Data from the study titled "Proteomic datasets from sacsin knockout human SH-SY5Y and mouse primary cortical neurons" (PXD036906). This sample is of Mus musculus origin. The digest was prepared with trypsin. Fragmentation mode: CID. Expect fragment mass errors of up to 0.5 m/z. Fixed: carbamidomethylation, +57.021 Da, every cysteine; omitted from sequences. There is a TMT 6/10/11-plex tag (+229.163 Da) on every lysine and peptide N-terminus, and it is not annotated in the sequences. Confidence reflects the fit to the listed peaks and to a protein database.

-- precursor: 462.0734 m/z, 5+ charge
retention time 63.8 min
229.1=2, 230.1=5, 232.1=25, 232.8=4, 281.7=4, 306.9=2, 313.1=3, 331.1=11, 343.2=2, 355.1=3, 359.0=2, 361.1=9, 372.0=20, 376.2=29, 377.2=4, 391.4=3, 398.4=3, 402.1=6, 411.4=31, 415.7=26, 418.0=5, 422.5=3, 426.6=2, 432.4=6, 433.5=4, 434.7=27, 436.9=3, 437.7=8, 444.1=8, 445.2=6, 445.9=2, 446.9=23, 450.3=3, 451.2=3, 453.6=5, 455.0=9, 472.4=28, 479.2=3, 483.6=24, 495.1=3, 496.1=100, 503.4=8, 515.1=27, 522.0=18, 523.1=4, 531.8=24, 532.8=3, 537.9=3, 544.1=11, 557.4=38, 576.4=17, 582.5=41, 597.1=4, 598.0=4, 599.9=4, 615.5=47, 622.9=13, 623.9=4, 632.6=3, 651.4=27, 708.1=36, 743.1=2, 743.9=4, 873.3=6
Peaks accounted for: 376.2 is y1 +K; 232.1 is y2++ +S; 411.4 is y6++; 446.9 is y7++ +A; 503.4 is y8++ +I; 531.8 is y9++ +G; 472.4 is b5++; 522.0 is b6++ +V; 557.4 is b7++ +A; 622.9 is b8++ +M; 651.4 is b9++ +G; 708.1 is b10++ +I; 377.2 is y1 M+1
Suggested sequence: KADIGVAMGIAGSDVSK
How sure: 99%
PTMs: only the fixed ones; Chemical formula: C92[13C]12H179N22[15N]3O30S; Calculated mass: 2305.3284 Da; Error: +1.0 ppm; Share of listed intensity explained: 37%; Bonds covered: 9 of 16; Protein: Sodium/potassium-transporting ATPase subunit alpha-3 (Atp1a3, Q6PIC6); Measured neutral mass: 2305.331 Da; Order not shown by the fragments: K1-G5, G12-V15